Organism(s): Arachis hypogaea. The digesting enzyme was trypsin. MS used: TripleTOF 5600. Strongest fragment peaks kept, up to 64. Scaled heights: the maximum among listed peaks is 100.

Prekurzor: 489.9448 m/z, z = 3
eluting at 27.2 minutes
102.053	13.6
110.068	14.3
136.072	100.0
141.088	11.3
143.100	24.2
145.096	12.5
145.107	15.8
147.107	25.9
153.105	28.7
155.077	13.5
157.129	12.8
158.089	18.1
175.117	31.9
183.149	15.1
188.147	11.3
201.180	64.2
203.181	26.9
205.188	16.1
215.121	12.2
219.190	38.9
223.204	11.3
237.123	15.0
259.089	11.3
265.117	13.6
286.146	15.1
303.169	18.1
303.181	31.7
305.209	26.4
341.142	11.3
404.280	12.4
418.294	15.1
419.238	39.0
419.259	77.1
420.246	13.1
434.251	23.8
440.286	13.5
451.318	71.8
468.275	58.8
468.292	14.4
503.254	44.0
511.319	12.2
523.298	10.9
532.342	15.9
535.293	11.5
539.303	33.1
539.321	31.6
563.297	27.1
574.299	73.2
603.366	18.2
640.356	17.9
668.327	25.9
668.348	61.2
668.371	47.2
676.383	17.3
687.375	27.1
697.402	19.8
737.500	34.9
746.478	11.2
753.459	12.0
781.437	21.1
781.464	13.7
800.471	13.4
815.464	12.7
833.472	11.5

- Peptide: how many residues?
  Its length is 10 residues.

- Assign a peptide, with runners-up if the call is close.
  (itraq8)-YAELLAAEQR (high)

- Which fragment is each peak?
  {"y5+": 574.299, "b3+": 668.348, "b1+": 468.275, "y4+": 503.254, "y1+": 175.117, "y2+": 303.181, "b2+": 539.321, "y6+": 687.375, "tag ion": 305.209, "b4+": 781.437, "a3+": 640.356, "y2-NH3+": 286.146, "imm. E": 102.053, "a1+": 440.286, "y7+": 800.471, "a2+": 511.319}

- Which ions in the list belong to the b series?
  b1, b2, b3 and b4.

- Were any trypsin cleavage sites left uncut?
  Zero.

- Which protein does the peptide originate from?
  Peptidase S49 domain-containing protein (Ahy_A01g000265, A0A445EJV1), residues 485 to 494.

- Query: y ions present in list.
  y1, y2, y4, y5, y6 and y7.